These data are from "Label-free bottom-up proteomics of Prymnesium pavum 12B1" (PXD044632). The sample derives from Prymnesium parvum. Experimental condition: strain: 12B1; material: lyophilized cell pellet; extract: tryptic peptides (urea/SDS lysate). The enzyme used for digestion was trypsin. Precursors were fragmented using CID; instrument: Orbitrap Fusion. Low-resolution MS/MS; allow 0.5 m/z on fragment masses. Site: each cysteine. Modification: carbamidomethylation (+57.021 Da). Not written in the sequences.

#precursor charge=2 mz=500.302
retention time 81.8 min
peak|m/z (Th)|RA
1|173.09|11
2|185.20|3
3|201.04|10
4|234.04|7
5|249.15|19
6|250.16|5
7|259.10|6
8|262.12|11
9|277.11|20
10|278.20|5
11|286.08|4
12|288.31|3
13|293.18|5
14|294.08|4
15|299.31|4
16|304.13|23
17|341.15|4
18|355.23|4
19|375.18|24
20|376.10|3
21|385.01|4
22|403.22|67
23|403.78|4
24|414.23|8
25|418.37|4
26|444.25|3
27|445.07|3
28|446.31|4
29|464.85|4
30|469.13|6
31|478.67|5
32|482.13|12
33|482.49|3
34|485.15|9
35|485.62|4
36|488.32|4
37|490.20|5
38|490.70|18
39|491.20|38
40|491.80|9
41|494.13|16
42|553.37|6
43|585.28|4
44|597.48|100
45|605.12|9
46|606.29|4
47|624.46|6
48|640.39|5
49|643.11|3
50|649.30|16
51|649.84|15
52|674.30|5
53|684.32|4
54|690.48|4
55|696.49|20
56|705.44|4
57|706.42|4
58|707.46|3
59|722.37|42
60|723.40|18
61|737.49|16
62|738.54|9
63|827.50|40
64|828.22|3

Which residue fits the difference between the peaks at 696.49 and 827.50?
Taking the difference yields 131.01, in agreement with methionine (M), residue mass 131.04.

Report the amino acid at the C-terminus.
Arginine, written R.

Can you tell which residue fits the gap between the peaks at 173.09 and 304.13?
Difference 131.04, in line with methionine (M) (residue mass 131.04).

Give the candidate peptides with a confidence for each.
TAMVPLVLR
Conf.: 0.90

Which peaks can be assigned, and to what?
[(173.09, "b2"), (286.08, "b3-H2O"), (288.31, "y2"), (304.13, "b3"), (375.18, "a4"), (403.22, "b4"), (414.23, "y7(2+)"), (491.20, "p-H2O(2+)"), (597.48, "y5"), (696.49, "y6"), (827.50, "y7")]